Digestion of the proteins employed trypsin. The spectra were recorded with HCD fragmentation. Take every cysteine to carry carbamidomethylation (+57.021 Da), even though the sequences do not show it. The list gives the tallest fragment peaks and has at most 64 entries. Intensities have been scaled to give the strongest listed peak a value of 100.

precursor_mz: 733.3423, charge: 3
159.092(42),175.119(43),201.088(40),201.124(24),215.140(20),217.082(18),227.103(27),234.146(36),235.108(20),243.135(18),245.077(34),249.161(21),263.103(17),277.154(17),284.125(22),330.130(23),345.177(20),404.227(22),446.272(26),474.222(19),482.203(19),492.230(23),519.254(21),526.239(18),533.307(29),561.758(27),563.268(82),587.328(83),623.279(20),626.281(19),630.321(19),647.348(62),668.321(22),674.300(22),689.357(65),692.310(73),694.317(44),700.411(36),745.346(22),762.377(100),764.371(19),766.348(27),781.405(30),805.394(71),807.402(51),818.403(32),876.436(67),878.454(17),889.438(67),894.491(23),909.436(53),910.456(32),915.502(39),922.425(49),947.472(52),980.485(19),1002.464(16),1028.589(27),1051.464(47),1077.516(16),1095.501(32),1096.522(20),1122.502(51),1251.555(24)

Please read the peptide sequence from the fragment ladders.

Precursor m/z 733.3423, charge 3+, neutral mass 2197.005 Da.

Starting from water plus a proton (19.018), the y series reads from the C-terminus:
y2 234.146: +215.128 = a gap consistent with K + S
y4 492.230: +258.084 = possibly E + E
y5 563.268: +71.038 = A
y6 692.310: +129.042 = E
y7 805.394: +113.084 = L/I
y8 876.436: +71.042 = A
y9 947.472: +71.036 = A
MH+ exceeds the last y ion by 1250.54, corresponding to an open gap

Stepping through the b ions from the N-terminus, beginning from a proton (1.007):
b2 245.077: +244.070 = a gap consistent with D + E, or M(+15.99) + P
b(n) 623.279: +378.202 = an open gap
b(n) 694.317: +71.038 = A
b(n) 807.402: +113.085 = L/I
b(n) 922.425: +115.023 = D
b(n) 1051.464: +129.039 = E
b(n) 1122.502: +71.038 = A
b(n) 1251.555: +129.053 = E

Sequence with mass gaps: <gap 244.070><gap 378.202>ALDEAEAALEA<gap 258.084><gap 215.128>. L stands for leucine or isoleucine, which have the same mass.

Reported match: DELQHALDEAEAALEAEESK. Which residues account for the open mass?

Gap 244.070 -> DE (244.070)
Gap 378.202 -> LQH (378.202)
Gap 258.084 -> EE (258.085)
Gap 215.128 -> SK (215.127)
The whole peptide comes to 2197.002 Da, against 2197.005 measured.

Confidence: 0.99
Labelled peaks: {"y2+": 234.146, "y4+": 492.230, "y5+": 563.268, "y6+": 692.310, "y7+": 805.394, "y8+": 876.436, "y9+": 947.472, "b2+": 245.077, "b5+": 623.279, "b6+": 694.317, "b7+": 807.402, "b8+": 922.425, "b9+": 1051.464, "b9++": 526.239, "b10+": 1122.502, "b10++": 561.758, "b11+": 1251.555, "b11++": 626.281, "y3-H2O+": 345.177, "y4-H2O+": 474.222, "y6-H2O+": 674.300, "b14-NH3++": 745.346, "a2+": 217.082, "internal EA": 201.088, "internal EL-CO": 215.140, "internal EL": 243.135, "internal EAE": 330.130}